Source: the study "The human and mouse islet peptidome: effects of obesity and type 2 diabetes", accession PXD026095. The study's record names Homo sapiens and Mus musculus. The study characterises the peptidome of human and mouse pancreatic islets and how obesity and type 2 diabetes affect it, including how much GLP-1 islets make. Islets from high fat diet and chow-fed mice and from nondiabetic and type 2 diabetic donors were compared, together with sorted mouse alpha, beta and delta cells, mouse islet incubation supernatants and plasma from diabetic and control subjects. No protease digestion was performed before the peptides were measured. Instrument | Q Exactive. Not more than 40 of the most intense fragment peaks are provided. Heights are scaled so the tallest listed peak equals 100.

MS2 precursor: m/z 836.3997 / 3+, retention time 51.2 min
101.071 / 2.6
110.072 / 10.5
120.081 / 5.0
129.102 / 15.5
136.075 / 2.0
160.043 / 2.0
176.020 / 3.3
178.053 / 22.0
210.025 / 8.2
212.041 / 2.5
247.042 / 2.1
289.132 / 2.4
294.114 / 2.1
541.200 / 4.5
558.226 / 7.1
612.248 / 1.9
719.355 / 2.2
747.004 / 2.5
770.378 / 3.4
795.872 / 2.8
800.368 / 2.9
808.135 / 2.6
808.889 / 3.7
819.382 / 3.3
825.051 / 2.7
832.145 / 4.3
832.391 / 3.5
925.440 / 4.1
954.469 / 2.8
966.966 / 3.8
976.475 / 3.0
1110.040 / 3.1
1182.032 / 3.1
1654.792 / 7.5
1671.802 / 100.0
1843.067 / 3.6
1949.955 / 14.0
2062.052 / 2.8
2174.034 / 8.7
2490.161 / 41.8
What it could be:
1. KC[Carbamidomethyl]NTATC[Carbamidomethyl]ATQRLANFLVHSSNN (90%)
Monoisotopic mass: 2506.1805 Da | Mass error: -1.3 ppm | Matched intensity: 21% | Cleavages seen: 6 of 21 | Taxon: Homo sapiens | Neutral mass: 2506.177 Da | Order not fixed by the main ion series: K1-C2, N3-A5, T6-N14, L16-V17, H18-S19, S20-N22
Assigned peaks: 101.07 = immonium Q, 110.07 = immonium H, 120.08 = immonium F, 289.13 = b2, 541.20 = y5-NH3, 558.23 = y5, 770.38 = y7, 795.87 = b14 2+, 966.97 = y17 2+, 1110.04 = y20 2+, 1949.96 = b17, 2174.03 = b19